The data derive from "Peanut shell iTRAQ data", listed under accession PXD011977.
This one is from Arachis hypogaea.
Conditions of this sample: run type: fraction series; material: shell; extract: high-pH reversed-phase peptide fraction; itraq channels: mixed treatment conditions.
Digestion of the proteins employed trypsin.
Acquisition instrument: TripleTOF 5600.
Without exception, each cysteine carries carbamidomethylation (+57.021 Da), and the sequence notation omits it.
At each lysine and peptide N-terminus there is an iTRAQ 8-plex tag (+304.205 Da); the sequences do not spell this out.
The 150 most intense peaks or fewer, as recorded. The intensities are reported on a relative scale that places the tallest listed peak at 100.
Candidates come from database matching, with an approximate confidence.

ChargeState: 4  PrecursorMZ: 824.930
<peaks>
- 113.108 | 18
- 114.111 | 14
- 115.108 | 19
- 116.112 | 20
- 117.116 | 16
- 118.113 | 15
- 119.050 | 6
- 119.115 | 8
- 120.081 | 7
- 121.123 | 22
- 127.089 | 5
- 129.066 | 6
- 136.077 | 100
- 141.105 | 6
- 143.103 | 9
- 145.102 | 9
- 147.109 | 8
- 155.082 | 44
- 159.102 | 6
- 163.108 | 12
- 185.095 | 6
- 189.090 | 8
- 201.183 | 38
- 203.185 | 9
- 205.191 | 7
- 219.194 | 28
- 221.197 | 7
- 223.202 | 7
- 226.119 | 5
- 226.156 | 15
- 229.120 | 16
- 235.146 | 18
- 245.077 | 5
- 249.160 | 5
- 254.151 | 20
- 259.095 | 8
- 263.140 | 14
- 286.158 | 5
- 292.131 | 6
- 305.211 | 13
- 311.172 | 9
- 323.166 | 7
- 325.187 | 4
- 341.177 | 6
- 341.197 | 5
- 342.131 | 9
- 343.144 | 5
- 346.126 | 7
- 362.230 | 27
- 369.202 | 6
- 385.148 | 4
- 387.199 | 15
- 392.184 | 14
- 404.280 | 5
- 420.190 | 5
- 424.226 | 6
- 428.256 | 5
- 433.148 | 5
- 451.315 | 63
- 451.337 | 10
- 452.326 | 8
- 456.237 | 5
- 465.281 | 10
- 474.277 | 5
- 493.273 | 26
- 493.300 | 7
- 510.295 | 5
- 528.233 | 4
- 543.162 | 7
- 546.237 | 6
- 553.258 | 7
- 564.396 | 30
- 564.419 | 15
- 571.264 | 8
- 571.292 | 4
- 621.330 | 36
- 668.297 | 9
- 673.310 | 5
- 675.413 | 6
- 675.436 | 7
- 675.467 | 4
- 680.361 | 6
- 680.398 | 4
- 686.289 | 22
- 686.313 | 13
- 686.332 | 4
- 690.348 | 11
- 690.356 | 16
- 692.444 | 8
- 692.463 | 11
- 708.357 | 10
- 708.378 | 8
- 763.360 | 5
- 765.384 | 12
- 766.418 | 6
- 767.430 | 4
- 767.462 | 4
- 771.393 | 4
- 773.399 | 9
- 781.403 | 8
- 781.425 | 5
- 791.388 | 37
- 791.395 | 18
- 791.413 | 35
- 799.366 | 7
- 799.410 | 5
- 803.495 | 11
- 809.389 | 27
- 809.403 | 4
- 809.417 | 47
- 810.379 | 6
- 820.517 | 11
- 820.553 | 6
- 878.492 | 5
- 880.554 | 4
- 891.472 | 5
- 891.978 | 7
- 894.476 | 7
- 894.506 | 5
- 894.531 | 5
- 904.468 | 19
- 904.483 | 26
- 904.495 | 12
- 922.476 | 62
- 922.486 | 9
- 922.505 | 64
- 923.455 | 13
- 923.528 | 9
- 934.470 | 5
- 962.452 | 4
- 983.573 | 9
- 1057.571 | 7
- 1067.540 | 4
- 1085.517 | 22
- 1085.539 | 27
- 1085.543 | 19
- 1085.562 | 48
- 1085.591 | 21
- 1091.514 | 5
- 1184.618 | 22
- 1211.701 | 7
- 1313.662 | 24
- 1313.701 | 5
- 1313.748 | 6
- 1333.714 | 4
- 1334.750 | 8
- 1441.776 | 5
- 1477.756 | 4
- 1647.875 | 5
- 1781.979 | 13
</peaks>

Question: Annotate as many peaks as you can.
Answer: y1 +K (451.32) | y2 +L (564.40) | y3 +Q (692.46) | y4 +Q (820.52) | y5 +Y (983.57) | y7 +DL (1211.70) | y9 +TE (1441.78) | y13 (1781.98) | y13 2+ (891.47) | b1 +G (362.23) | b2 +M (493.27) | b3 +Q (621.33) | b4 +S (708.36) | b5 +T (809.42) | b6 +I (922.51) | b7 +Y (1085.56) | b8 +V (1184.62) | b9 +E (1313.66) | y3-NH3 (675.44) | y4-NH3 (803.50) | b4-H2O (690.36) | b5-H2O (791.40) | b6-H2O (904.48) | b7-H2O (1067.54) | a2 (465.28) | internal APG (226.12) | internal PGV (254.15) | internal APGV (325.19) | imm(Y) (136.08) | whole tag (305.21) | tag reporter (113.11) | tag reporter (114.11) | tag reporter (115.11) | tag reporter (116.11) | tag reporter (117.12) | tag reporter (118.11) | tag reporter (119.12) | tag reporter (121.12) | y13 2+ isotope (891.98)

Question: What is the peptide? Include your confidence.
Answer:
1. GMQSTIYVEMAPGVSTEDLYQQLK, probability 0.99